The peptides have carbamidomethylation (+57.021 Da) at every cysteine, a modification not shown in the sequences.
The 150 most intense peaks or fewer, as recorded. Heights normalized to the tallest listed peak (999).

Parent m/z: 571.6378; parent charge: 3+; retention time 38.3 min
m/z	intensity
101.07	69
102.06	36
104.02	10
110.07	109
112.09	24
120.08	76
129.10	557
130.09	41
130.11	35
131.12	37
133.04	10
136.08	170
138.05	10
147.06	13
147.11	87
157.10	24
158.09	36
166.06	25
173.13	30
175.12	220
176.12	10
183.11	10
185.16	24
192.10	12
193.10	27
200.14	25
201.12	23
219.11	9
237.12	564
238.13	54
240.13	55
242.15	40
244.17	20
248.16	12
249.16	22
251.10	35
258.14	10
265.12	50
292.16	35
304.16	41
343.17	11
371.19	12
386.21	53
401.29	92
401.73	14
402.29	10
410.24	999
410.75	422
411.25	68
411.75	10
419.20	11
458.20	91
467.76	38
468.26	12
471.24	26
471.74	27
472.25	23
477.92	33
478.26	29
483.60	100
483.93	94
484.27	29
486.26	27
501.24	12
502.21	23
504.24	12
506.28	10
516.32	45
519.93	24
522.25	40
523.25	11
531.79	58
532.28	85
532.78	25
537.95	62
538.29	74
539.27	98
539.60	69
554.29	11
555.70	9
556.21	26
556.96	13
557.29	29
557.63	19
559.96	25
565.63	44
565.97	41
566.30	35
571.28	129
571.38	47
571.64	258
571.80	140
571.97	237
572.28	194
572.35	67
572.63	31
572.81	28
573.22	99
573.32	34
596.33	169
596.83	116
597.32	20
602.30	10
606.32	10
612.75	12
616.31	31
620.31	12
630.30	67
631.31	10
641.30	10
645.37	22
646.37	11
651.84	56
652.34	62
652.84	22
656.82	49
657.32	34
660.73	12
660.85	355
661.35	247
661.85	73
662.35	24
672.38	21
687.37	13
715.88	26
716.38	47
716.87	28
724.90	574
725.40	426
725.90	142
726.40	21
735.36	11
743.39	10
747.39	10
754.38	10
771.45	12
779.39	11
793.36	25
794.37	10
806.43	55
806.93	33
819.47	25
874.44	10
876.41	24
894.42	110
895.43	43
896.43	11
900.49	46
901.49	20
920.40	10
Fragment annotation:
102.06	imm. E
112.09	imm. R-NH3
120.08	imm. F
136.08	imm. Y
158.09	y1-NH3
175.12	y1
176.12	y1 M+1
237.12	a2
238.13	a2 M+1
240.13	int. KE-H2O
258.14	int. KE
265.12	b2
292.16	int. YK
401.29	y3
401.73	y6-NH3++
402.29	y3 M+1
410.24	y6++
410.75	y6++ M+1
411.25	y6++ M+2
411.75	y6++ M+3
419.20	int. DFR
467.76	y7++
468.26	y7++ M+1
483.60	y11+++
483.93	y11+++ M+1
484.27	y11+++ M+2
502.21	int. EKED
516.32	y4
522.25	b4
523.25	b4 M+1
532.28	y8++
532.78	y8++ M+1
537.95	y12+++
538.29	y12+++ M+1
565.63	precursor-H2O+++
565.97	precursor-H2O+++ M+1
571.64	precursor+++
571.97	precursor+++ M+1
596.33	y9++
596.83	y9++ M+1
597.32	y9++ M+2
651.84	y10-H2O++
652.34	y10-NH3++
652.84	y10-NH3++ M+1
660.85	y10++
661.35	y10++ M+1
661.85	y10++ M+2
662.35	y10++ M+3
716.38	y11-NH3++
724.90	y11++
725.40	y11++ M+1
725.90	y11++ M+2
726.40	y11++ M+3
779.39	b6
806.43	y12++
806.93	y12++ M+1
876.41	b7-H2O
894.42	b7
895.43	b7 M+1
896.43	b7 M+2
Interpretation: TYKEKEDFRDLIR [0.99]
Molecular formula: C76H121N21O24 | Monoisotopic mass: 1711.8893 Da | Share of listed intensity explained: 66% | Bond coverage: 10 of 12 | From protein: NEDD8-activating enzyme E1 regulatory subunit (NAE1, Q13564) | Protein positions: 236-248 | Species: Homo sapiens | Precursor neutral mass: 1711.892 Da

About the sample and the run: Organism of origin: Homo sapiens. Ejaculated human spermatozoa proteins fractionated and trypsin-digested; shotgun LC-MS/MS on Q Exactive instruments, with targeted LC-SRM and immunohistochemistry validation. The sample: material: ejaculated spermatozoa. The digesting enzyme was trypsin. Which fragmentation method? HCD.